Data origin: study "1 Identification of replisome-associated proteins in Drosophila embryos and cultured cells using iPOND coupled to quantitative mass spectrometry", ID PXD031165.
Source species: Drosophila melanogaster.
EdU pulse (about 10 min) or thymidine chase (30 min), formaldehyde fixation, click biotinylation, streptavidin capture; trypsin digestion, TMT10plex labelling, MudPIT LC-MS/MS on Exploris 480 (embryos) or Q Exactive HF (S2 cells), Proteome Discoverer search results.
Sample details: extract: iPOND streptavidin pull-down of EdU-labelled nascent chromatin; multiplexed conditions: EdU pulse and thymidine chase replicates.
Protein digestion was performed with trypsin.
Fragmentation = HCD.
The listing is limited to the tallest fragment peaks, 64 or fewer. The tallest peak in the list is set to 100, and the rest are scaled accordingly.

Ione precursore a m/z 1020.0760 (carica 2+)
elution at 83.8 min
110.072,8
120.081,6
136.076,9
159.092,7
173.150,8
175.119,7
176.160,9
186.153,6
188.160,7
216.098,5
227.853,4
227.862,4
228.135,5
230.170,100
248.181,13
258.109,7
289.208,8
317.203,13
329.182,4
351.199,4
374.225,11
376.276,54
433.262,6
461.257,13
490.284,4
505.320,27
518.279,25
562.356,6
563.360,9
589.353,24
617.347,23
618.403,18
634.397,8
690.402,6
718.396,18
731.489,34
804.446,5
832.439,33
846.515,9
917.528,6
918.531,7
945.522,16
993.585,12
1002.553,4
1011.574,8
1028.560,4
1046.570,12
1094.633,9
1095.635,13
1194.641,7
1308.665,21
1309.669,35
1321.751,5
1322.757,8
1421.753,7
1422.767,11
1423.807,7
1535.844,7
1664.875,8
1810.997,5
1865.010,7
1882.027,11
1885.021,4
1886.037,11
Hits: {"[TMT6plex]-SGSGVTNLTFDLLEK[TMT6plex]": "99%"}
Mass error: +1.1 ppm | Share of listed intensity explained: 70% | Backbone bonds with an ion: 14 of 14 | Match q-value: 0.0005 | Protein's organism: Drosophila melanogaster | Measured neutral mass: 2038.137 Da | Stretches of unproven order: none
Labelled peaks:
110.072,8 unassigned
120.081,6 Imm-F
136.076,9 unassigned
159.092,7 unassigned
173.150,8 unassigned
175.119,7 unassigned
176.160,9 unassigned
186.153,6 unassigned
188.160,7 unassigned
216.098,5 int(TN)
227.853,4 unassigned
227.862,4 unassigned
228.135,5 int(NL)
230.170,100 cleaved tag
248.181,13 unassigned
258.109,7 unassigned
289.208,8 a1
317.203,13 b1
329.182,4 int(TNL)
351.199,4 unassigned
374.225,11 b2
376.276,54 y1
433.262,6 a3
461.257,13 b3
490.284,4 a4
505.320,27 y2
518.279,25 b4
562.356,6 unassigned
563.360,9 unassigned
589.353,24 a5
617.347,23 b5
618.403,18 y3
634.397,8 unassigned
690.402,6 a6
718.396,18 b6
731.489,34 y4
804.446,5 a7
832.439,33 b7
846.515,9 y5
917.528,6 a8
918.531,7 a8 iso1
945.522,16 b8
993.585,12 y6
1002.553,4 unassigned
1011.574,8 unassigned
1028.560,4 b9-18
1046.570,12 b9
1094.633,9 y7
1095.635,13 unassigned
1194.641,7 unassigned
1308.665,21 b11
1309.669,35 unassigned
1321.751,5 y9
1322.757,8 y9 iso1
1421.753,7 b12
1422.767,11 b12 iso1
1423.807,7 unassigned
1535.844,7 unassigned
1664.875,8 unassigned
1810.997,5 unassigned
1865.010,7 unassigned
1882.027,11 unassigned
1885.021,4 unassigned
1886.037,11 unassigned